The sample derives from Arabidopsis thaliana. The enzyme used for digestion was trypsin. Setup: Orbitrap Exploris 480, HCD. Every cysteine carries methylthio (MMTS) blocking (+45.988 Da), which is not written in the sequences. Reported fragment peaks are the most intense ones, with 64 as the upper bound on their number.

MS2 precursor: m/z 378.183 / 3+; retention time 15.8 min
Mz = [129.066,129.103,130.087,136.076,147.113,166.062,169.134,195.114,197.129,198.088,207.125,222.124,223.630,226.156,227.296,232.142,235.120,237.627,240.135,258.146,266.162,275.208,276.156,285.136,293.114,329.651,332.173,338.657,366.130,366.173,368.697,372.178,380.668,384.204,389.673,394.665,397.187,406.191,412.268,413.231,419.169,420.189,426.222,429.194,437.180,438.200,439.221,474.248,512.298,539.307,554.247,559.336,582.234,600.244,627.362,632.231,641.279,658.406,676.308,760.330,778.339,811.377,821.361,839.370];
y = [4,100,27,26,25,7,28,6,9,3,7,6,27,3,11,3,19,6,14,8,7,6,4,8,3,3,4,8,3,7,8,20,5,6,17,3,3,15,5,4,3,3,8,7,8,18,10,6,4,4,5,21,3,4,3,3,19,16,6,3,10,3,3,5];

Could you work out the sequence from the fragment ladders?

The 3+ precursor at m/z 378.183 corresponds to a neutral mass of 1131.527 Da.

y series (read from the C-terminus; start 19.018, water plus a proton):
y1 147.113: +128.095 = K
y2 276.156: +129.043 = E
y3 439.221: +163.065 = Y
y4 554.247: +115.026 = D
y5 641.279: +87.032 = S
y6 778.339: +137.060 = H
What is left from the last y ion to MH+: 354.20 = a gap, not read here

What the steps support is [gap 354.20]HSDYEK; they leave the rest open.

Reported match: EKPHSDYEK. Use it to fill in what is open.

354.20: EKP, 354.190 by calculation
Calculated mass 1131.520 Da; observed 1131.527 Da.

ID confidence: 90%
Peak assignments:
m/z 129.103: y1-H2O
m/z 130.087: y1-NH3
m/z 136.076: imm Y
m/z 147.113: y1
m/z 237.627: b4-H2O²⁺
m/z 240.135: b2-H2O
m/z 258.146: b2
m/z 276.156: y2
m/z 338.657: b6-H2O²⁺
m/z 366.130: internal-SDY
m/z 372.178: parent-H2O³⁺
m/z 380.668: y6-H2O²⁺
m/z 389.673: y6²⁺
m/z 420.189: b7-H2O²⁺
m/z 429.194: b7²⁺
m/z 437.180: internal-PHSD
m/z 438.200: y7²⁺
m/z 439.221: y3
m/z 474.248: b4-H2O
m/z 554.247: y4
m/z 600.244: internal-PHSDY
m/z 641.279: y5
m/z 676.308: b6-H2O
m/z 760.330: y6-H2O
m/z 778.339: y6
m/z 839.370: b7-H2O